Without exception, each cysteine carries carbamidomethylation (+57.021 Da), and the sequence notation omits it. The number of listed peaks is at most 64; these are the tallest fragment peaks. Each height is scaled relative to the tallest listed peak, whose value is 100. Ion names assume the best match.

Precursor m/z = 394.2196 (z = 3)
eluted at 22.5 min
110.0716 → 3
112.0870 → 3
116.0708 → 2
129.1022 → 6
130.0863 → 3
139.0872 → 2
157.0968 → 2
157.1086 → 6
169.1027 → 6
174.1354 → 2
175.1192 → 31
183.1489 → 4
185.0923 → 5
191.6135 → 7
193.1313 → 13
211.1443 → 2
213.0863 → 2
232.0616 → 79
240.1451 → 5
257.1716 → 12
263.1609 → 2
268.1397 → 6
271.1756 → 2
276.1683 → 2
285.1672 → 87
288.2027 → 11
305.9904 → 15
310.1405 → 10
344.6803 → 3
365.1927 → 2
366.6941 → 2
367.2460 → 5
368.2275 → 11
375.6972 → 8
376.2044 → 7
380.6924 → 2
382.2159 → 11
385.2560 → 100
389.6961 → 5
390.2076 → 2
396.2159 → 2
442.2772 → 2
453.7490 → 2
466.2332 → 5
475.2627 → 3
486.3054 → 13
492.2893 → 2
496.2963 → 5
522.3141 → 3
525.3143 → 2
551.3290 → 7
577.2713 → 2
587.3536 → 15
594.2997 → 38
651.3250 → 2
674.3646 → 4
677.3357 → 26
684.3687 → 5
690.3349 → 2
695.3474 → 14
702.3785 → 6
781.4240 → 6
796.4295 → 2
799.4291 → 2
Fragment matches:
y1+ +R	175.12
y2+ +L	288.20
y3+ +P	385.26
y3++	193.13
y4+ +T	486.31
y5+ +T	587.35
y6+ +D	702.38
y7+ +P	799.43
b2+ +RQ	285.17
b3+ +P	382.22
b3++	191.61
b5+ +PD	594.30
b6+ +T	695.35
y1-H2O+	157.11
y2-NH3+	271.18
y3-H2O+	367.25
y3-NH3+	368.23
y6-H2O+	684.37
y7-H2O+	781.42
b2-NH3+	268.14
b3-NH3+	365.19
b5-NH3+	577.27
b6-H2O+	677.34
b7-H2O++	389.70
a2+	257.17
internal PL-CO	183.15
internal PD-CO	185.09
internal PL	211.14
internal PD	213.09
internal PPD	310.14
Imm-R-NH3	112.09
Assignment: RQPPDTTPLR, probability 0.99
Modifications: none
Elemental formula: C50H85N17O16
Theoretical neutral mass: 1179.6360 Da
Bond coverage: 8 of 9
Organism: Homo sapiens
Observed mass: 1179.637 Da

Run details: The sample is from Homo sapiens. Digested with trypsin. The experiment used HCD for fragmentation.